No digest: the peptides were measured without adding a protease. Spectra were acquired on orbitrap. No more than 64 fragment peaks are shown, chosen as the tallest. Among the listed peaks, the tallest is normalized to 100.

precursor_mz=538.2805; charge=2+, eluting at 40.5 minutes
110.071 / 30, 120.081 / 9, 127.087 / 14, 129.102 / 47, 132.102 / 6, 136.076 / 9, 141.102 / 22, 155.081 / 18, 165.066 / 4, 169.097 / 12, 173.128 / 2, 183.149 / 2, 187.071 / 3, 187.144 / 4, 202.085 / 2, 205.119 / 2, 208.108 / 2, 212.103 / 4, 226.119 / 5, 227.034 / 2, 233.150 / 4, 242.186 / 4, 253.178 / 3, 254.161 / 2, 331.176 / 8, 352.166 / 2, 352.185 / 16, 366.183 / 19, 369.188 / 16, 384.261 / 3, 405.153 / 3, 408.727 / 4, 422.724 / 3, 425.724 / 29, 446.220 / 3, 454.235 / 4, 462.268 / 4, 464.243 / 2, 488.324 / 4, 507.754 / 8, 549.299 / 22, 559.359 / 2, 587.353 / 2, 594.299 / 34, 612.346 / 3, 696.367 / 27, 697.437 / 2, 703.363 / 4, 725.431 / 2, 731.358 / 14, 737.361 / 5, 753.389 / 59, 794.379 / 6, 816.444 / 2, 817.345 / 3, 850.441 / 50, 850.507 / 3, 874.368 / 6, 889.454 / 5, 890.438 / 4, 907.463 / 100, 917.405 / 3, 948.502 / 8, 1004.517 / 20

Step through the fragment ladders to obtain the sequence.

Taking the precursor at m/z 538.2805 with its charge of 2+, we get a neutral mass of 1074.546 Da.

y-ion series, C-terminus onward, starting at 19.018 (water plus a proton):
y1 132.102: +113.084 = L/I
y? 462.268: +330.166 = unidentified residues
y? 549.299: +87.031 = S
y? 696.367: +147.068 = F
y? 753.389: +57.022 = G
y? 850.441: +97.052 = P
y? 907.463: +57.022 = G
y? 1004.517: +97.054 = P
From the last y ion to the whole peptide (MH+): 71.04 = A

Start at 1.007 (a proton) and follow the b series from the N-terminus:
b2 169.097: +168.090 = perhaps A + P (order unknown)
b3 226.119: +57.022 = G

Combined: APGPGFS[330.166]L. These steps give only the mass of each gap. Leu and Ile weigh the same, so both are written L.

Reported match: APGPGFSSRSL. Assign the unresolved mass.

SRS weighs 330.165, for the gap of 330.166.
Peptide mass: 1074.546 Da (calculated).

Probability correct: 0.99
Matched peaks: 120.081 = imm. F, 127.087 = int PG-CO, 132.102 = y1+, 141.102 = a2+, 155.081 = int PG, 169.097 = b2+, 208.108 = b3-H2O+, 212.103 = int GPG, 226.119 = b3+, 425.724 = y8++, 454.235 = y9++, 462.268 = y4+, 549.299 = y5+, 696.367 = y6+, 753.389 = y7+, 850.441 = y8+, 889.454 = y9-H2O+, 890.438 = y9-NH3+, 907.463 = y9+, 1004.517 = y10+